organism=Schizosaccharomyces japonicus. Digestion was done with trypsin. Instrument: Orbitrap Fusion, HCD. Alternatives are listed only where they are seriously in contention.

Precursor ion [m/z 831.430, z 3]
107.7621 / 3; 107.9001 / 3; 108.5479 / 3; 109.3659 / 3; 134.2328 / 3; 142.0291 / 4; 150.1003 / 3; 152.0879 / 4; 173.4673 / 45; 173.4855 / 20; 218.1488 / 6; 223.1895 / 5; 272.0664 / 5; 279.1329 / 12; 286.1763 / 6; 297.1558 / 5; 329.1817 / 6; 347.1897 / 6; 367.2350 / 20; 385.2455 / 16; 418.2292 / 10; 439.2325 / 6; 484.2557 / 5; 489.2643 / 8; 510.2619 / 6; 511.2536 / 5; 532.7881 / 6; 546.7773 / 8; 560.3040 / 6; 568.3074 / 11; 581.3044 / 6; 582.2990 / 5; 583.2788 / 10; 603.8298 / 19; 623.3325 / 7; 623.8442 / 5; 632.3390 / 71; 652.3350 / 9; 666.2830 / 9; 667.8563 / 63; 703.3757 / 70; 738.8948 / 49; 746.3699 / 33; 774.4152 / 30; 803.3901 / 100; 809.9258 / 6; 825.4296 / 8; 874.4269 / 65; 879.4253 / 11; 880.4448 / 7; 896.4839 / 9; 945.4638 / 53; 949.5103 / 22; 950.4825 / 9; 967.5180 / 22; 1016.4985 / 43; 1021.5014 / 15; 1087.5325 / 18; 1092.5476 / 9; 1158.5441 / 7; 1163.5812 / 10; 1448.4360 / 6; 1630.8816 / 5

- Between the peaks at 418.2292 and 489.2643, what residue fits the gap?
  For a gap of 71.0351, the match is alanine (A), with residue mass 71.0371.

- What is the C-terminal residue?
  K (lysine).

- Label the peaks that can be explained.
  y9 803.3901, y10 874.4269, y11 945.4638, y12 1016.4985, y8 746.3699, b12 967.5180, b12-H2O 949.5103, b4-H2O 367.2350, y13 1087.5325, b4 385.2455, y4 418.2292, b11 896.4839, precursor-H2O+++ 825.4296, y5 489.2643, internal PAAGAA 439.2325, b3 286.1763, y2 218.1488, y3 347.1897, y6 560.3040, y3-H2O 329.1817, internal PAAG 297.1558

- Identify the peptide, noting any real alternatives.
  * LATVPSGGAAAAPAAGAAAAAAGGEAAAEAK, confident, 99%

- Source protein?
  60S acidic ribosomal protein P2-alpha (rpp203, B6K1E5), residues 62 to 92.

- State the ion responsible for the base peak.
  m/z 803.3901, ion y9, the last 9 residues (GGEAAAEAK), charge 1+.

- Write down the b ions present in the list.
  b3, b4, b11 and b12.